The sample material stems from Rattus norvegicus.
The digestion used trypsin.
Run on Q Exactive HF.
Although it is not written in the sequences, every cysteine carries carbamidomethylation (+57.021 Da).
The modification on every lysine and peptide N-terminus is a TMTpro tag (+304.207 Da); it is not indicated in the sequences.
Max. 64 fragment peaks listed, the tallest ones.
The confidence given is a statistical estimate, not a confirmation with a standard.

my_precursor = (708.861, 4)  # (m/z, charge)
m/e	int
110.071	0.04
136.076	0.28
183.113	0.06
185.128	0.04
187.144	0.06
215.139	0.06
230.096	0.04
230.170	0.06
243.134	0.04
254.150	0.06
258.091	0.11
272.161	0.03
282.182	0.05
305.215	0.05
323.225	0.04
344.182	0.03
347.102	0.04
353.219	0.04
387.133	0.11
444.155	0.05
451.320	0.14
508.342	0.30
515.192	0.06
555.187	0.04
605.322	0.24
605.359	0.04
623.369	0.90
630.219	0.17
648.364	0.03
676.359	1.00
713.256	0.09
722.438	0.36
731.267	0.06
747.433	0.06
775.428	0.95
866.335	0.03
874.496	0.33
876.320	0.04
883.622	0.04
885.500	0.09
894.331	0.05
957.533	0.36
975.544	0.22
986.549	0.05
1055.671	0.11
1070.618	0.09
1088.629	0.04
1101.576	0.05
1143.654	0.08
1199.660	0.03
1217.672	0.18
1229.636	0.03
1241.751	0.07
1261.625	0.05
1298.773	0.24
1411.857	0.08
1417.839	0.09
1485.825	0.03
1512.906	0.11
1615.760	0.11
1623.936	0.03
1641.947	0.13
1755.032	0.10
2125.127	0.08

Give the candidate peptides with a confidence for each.
* GGGEAVVTLEPCEGADTYVN(+0.98)GK, 99%

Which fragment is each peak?
451.320 y1+ | 508.342 y2+ | 623.369 y3+ | 722.438 y4+ | 885.500 y5+ | 986.549 y6+ | 1101.576 y7+ | 1229.636 y9+ | 1615.760 y12+ | 605.322 b4+ | 676.359 b5+ | 775.428 b6+ | 874.496 b7+ | 975.544 b8+ | 1088.629 b9+ | 1217.672 b10+ | 605.359 y3-H2O+ | 957.533 b8-H2O+ | 1070.618 b9-H2O+ | 1199.660 b10-H2O+ | 648.364 a5+ | 747.433 a6+ | 187.144 int TL-CO | 215.139 int TL | 230.096 int PC-CO | 243.134 int LE | 258.091 int PC | 344.182 int TLE | 347.102 int CEG | 387.133 int EPC | 444.155 int PCEG | 515.192 int PCEGA | 630.219 int PCEGAD | 136.076 immonium Y | 305.215 intact tag

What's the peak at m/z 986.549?
mz=986.549; ion=y6+; description=the last 6 residues (TYVNGK), charge 1+

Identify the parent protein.
Kinesin-like protein KIF1A (Kif1a, F1M4A4), residues 558 to 579.

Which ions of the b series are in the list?
b4, b5, b6, b7, b8, b9 and b10.